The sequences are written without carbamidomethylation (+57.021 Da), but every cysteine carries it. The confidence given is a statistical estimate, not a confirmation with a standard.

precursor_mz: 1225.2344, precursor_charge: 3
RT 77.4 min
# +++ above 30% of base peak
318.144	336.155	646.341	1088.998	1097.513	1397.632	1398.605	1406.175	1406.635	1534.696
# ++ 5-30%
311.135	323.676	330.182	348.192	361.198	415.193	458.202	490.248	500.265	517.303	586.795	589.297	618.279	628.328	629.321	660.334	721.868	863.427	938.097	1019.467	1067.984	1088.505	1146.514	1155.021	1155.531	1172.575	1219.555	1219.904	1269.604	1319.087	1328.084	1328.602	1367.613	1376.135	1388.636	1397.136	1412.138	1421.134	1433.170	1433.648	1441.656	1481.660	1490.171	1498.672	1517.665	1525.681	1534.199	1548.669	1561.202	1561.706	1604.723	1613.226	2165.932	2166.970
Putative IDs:
* TSFLSAANAPYIEDMQAEYERNPGAVSDEWRR (90%)
Modified residues: none; Chemical formula: C159H237N45O54S; Error: -2.4 ppm; Backbone bonds with an ion: 14 of 31; Measured neutral mass: 3672.681 Da
Assignments: 318.144 b3-H2O | 323.676 y4++ | 330.182 internal SFL-H2O | 336.155 b3 | 348.192 internal SFL | 500.265 y3-NH3 | 517.303 y3 | 586.795 y10++ | 589.297 b6-H2O | 618.279 internal PYIED | 628.328 y4-H2O | 629.321 y4-NH3 | 646.341 y4 | 660.334 b7-H2O | 721.868 y12++ | 863.427 b9 | 1088.505 y18-H2O++ | 1088.998 y18-NH3++ | 1097.513 y18++ | 1146.514 y19-NH3++ | 1155.021 y19++ | 1155.531 y10-NH3 | 1172.575 y10 | 1219.555 y20++ | 1269.604 y11-NH3 | 1328.602 b24++ | 1397.136 y23-H2O++ | 1397.632 y23-NH3++ | 1433.170 y24-NH3++ | 1441.656 y24++ | 1490.171 y25-NH3++ | 1498.672 y25++ | 1525.681 y26-NH3++ | 1534.199 y26++ | 1534.696 y26++ iso1 | 1561.202 y27-NH3++ | 1561.706 y27-NH3++ iso1 | 1604.723 y28-NH3++ | 1613.226 y28++

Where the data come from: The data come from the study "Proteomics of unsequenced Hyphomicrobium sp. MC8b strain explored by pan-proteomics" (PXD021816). The origin of the sample is Hyphomicrobium sp. MC8b. The sample: strain: MC8b; material: cells; medium: mineral minimal medium; time: exponential phase; genome: PRJEB40967. The protease used was trypsin. Instrument of acquisition: Q Exactive HF.